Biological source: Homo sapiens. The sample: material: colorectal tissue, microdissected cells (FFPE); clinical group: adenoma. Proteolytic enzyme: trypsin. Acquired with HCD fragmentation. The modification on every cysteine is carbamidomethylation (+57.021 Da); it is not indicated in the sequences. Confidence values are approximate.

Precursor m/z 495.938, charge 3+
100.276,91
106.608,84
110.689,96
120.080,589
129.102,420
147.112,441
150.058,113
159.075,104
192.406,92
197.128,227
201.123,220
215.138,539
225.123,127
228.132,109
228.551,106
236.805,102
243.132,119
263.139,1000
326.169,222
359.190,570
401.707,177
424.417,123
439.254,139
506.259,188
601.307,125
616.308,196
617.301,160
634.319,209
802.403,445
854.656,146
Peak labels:
- y1 +K, 147.11
- y3 +PD, 359.19
- y4 +F, 506.26
- y5 +Q, 634.32
- y7 +PA, 802.40
- y7++, 401.71
- b2 +EI, 243.13
- y1-H2O, 129.10
- y5-H2O, 616.31
- b2-H2O, 225.12
- b3-H2O, 326.17
- b4-H2O, 439.25
- a2, 215.14
- IN internal, 228.13
- imm F, 120.08
Suggested sequence: EITIINPAQFPDK
Posterior probability: 99%
Modified residues: none
Formula: C68H108N16O21
Backbone bonds with an ion: 6 of 12
From protein: Translation factor GUF1, mitochondrial (GUF1, Q8N442)
Stretches of unproven order: E1-I2, T3-N6, P7-A8, P11-D12